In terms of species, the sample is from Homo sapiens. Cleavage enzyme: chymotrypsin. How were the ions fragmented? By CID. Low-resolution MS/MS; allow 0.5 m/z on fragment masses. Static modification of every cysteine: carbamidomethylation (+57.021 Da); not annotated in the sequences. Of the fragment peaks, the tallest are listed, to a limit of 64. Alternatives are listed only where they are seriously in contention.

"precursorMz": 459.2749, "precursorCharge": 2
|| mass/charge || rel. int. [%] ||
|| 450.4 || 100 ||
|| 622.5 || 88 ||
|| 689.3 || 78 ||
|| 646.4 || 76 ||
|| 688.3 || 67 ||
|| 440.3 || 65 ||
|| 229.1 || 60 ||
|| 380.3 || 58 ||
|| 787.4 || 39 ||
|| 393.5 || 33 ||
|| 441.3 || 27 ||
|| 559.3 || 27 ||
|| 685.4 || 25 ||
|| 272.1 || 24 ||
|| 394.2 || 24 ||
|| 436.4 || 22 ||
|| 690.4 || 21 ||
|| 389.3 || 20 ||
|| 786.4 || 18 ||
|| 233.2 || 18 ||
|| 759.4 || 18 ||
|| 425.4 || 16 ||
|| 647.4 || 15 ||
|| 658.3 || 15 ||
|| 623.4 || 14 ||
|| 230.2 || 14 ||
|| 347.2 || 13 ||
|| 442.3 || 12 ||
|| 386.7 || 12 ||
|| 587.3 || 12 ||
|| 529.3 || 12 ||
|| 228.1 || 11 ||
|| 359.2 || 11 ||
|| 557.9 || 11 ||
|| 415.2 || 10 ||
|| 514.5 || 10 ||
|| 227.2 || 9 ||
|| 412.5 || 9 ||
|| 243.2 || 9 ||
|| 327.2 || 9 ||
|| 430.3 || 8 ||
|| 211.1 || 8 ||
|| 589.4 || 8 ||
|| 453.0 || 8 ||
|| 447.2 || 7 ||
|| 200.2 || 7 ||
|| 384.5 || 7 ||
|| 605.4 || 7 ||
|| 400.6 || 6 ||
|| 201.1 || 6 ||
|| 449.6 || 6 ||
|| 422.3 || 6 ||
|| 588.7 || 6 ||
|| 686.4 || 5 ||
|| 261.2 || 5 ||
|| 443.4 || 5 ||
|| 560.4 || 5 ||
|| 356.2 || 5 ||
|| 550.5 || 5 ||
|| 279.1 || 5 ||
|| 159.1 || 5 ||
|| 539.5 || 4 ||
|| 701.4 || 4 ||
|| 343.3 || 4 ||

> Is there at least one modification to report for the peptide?
The answer is no.

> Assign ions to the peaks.
159.1  b2
233.2  y2
272.1  b3
359.2  b4
380.3  y7 2+
389.3  y3
430.3  a5
440.3  b5-H2O
450.4  p-H2O 2+
529.3  b6
559.3  y5
560.4  y5 iso1
646.4  y6
647.4  y6 iso1
685.4  b7
686.4  b7 iso1
759.4  y7
786.4  b8

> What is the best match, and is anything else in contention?
SAISVARTL
Est. probability: 99%

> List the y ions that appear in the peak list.
y2, y3, y5, y6 and y7.